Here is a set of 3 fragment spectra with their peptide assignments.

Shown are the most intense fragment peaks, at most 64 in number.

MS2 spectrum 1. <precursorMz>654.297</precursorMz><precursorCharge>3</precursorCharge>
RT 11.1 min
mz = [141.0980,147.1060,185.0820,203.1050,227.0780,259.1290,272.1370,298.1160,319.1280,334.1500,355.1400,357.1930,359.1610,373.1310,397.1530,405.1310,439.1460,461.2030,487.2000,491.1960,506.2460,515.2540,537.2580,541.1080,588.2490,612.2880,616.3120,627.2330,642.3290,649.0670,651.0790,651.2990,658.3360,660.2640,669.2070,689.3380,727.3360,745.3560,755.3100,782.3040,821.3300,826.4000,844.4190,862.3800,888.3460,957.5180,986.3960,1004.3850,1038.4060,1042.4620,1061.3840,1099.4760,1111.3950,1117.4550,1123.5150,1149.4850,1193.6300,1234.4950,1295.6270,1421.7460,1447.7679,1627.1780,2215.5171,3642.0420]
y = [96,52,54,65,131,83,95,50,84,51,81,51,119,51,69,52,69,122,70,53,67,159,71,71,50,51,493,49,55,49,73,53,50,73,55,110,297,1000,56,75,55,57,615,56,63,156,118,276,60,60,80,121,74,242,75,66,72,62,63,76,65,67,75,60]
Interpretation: GEDQTQDTELVETRPAGD
Conf.: 90%
Explained peaks:
- y4, 359.16
- y5, 515.25
- y6, 616.31
- y7-H2O, 727.34
- y7, 745.36
- y8-H2O, 826.40
- y8, 844.42
- y9, 957.52
- b9-H2O, 986.40
- b9, 1004.39
- b10-H2O, 1099.48
- b10, 1117.46

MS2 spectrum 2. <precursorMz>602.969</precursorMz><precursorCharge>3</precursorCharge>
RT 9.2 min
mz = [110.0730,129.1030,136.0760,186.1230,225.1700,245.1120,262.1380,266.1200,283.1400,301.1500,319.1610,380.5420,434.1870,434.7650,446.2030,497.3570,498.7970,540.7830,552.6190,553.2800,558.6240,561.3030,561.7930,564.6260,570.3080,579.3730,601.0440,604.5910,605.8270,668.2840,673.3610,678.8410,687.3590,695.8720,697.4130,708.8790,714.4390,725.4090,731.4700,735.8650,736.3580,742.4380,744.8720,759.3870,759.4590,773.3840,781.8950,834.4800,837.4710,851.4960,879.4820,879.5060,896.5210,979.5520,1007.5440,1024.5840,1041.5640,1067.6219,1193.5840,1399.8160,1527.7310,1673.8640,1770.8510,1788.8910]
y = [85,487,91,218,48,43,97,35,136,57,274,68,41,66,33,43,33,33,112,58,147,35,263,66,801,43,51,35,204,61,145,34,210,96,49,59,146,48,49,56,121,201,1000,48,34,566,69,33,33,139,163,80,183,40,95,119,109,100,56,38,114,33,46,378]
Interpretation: RLLRGHDQYAYDGKD
Conf.: 90%
Explained peaks:
- immonium H, 110.07
- immonium Y, 136.08
- internal-GK, 186.12
- y2-NH3, 245.11
- y2, 262.14
- y3-H2O, 301.15
- y3, 319.16
- y4, 434.19
- b9-H2O++, 561.30
- b9-NH3++, 561.79
- b9++, 570.31
- b5-NH3, 579.37
- b10++, 605.83
- y6, 668.28
- b11-NH3++, 678.84
- b11++, 687.36
- b12-H2O++, 735.87
- b12-NH3++, 736.36
- b12++, 744.87
- b13++, 773.38
- b13-H2O, 1527.73
- b14, 1673.86

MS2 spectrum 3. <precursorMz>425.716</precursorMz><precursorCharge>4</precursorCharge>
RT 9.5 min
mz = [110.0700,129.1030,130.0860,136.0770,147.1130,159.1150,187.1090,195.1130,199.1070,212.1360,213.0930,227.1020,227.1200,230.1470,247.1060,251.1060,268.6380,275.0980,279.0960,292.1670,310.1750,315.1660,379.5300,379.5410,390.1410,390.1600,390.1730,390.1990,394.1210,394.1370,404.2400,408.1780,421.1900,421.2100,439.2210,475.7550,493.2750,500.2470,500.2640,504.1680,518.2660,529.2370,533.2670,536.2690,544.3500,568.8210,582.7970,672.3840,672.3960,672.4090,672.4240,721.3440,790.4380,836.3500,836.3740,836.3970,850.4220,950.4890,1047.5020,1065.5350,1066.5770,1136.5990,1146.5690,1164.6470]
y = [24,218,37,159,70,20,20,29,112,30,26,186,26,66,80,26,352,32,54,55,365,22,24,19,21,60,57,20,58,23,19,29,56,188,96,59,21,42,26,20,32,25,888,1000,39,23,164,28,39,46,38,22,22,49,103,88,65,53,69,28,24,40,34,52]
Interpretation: TKKSVQYDDVPEYK
Conf.: 99%
Explained peaks:
- y1-H2O, 129.10
- y1-NH3, 130.09
- immonium Y, 136.08
- y1, 147.11
- internal-SV-CO, 159.12
- internal-SV, 187.11
- internal-PE-CO, 199.11
- b2-H2O, 212.14
- internal-PE, 227.10
- b2, 230.15
- internal-YD-CO, 251.11
- y4++, 268.64
- internal-YD, 279.10
- y2-H2O, 292.17
- y2, 310.18
- internal-SVQ, 315.17
- internal-PEY, 390.16
- internal-YDD, 394.12
- b11+++, 421.21
- y3, 439.22
- b8++, 475.76
- y4-H2O, 518.27
- b9++, 533.27
- y4, 536.27
- b5, 544.35
- b10++, 582.80
- b6, 672.41
- precursor++, 850.42
- b8, 950.49
- b9-H2O, 1047.50
- b9, 1065.54
- b10-H2O, 1146.57

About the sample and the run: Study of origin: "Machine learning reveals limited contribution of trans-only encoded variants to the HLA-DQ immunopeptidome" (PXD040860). The sample derives from Homo sapiens. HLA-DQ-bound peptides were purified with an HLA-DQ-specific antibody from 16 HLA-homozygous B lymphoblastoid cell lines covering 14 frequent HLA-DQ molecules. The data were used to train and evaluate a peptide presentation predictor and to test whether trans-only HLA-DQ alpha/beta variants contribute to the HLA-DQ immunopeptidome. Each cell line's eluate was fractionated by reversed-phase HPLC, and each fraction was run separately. There was no protease digestion in this experiment. What were the spectra measured on? TripleTOF 5600.